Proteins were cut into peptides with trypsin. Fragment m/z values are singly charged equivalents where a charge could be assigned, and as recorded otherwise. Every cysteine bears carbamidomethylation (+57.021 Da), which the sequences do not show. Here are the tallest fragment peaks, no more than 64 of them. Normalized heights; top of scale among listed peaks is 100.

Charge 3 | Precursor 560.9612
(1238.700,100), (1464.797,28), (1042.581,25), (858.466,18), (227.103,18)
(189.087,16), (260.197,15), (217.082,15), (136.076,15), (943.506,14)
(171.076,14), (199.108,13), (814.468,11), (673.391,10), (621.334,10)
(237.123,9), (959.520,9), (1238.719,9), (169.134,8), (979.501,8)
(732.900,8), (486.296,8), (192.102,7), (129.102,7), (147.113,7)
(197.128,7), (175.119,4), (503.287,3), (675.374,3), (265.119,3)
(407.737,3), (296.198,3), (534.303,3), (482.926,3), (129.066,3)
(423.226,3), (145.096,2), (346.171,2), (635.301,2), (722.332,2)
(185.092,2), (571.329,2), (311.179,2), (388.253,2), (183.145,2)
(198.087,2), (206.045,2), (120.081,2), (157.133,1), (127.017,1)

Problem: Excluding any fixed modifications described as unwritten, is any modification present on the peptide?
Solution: None to report.

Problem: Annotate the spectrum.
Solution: y1 = 147.113; y2 = 260.197; y4 = 486.296; y7 = 814.468; y7^2 = 407.737; y8 = 943.506; y9 = 1042.581; y10^2 = 571.329; y11 = 1238.700; y13 = 1464.797; y13^2 = 732.900; b2 = 217.082; y1-H2O = 129.102; y12-H2O^2 = 675.374; a2 = 189.087; int. PV-CO = 169.134; int. PV = 197.128; int. PE-CO = 199.108; int. PE = 227.103; int. PVV = 296.198; int. PEPV = 423.226

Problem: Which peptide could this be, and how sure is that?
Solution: TDPEPVVEAKEPELK
Estimated confidence: very strong, 99%

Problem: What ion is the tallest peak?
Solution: Peak at m/z 1238.700, assigned y11: the last 11 residues (PVVEAKEPELK), charge 1+.